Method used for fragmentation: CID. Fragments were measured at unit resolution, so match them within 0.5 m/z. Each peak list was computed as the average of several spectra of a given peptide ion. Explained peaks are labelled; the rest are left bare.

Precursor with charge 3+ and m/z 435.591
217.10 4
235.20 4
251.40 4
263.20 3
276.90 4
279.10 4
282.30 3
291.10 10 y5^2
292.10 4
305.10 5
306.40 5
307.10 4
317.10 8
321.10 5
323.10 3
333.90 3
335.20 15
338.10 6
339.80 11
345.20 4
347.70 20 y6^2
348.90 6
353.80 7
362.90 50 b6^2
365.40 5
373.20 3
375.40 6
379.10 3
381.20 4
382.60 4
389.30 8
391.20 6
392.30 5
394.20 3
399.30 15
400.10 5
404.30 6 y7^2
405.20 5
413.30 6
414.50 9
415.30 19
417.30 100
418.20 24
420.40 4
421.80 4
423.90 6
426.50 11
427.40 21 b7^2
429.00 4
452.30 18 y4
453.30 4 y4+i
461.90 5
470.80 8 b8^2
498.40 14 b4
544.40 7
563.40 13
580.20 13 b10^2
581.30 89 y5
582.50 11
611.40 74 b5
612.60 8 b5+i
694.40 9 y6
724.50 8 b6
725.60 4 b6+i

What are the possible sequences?
RLIDLLESFAK (99%)

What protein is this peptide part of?
Putative phosphoserine aminotransferase (SPAC1F12.07, Q10349), residues 375 to 385.

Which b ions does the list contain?
b4, b5, b6, b7, b8 and b10.